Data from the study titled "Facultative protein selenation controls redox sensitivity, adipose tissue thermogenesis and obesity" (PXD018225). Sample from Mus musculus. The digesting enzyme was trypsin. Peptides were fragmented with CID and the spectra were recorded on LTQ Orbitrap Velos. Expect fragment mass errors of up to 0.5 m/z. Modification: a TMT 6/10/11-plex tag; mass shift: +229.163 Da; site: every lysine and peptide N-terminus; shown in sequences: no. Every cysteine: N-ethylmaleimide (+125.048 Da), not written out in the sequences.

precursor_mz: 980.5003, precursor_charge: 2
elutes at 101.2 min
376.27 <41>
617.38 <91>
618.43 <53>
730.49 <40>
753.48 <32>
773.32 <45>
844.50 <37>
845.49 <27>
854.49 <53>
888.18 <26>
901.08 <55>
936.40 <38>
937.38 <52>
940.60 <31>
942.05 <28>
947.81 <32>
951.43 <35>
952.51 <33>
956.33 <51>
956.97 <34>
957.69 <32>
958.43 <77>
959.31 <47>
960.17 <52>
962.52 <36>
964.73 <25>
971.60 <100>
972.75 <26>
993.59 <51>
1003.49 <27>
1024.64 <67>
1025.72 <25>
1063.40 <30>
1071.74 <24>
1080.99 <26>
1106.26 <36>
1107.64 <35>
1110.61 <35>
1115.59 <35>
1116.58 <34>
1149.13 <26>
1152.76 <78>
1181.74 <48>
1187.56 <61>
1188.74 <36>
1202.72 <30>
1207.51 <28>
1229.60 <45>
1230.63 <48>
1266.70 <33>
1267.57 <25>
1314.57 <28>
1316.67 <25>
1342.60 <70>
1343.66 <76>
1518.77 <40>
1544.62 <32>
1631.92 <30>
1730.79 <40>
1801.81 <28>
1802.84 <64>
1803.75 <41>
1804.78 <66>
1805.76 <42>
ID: WCEYGLTFTEK
Match probability: 99%
Modified residues: only the fixed ones
Elemental formula: C86[13C]8H136N16[15N]2O25S
Monoisotopic mass: 1958.9854 Da
Precursor mass error: +0.3 ppm
Explained intensity: 22%
Organism: Mus musculus
Order not shown by the fragments: G5-L6, F8-E10
Annotated peaks: y1 at 376.27 | y4 at 753.48 | y5 at 854.49 | y7 at 1024.64 | y8 at 1187.56 | y9 at 1316.67 | y10 at 1544.62 | b3 at 773.32 | b4 at 936.40 | b7 at 1207.51 | precursor-H2O++ at 971.60 | y7 isotope at 1025.72 | y8 isotope at 1188.74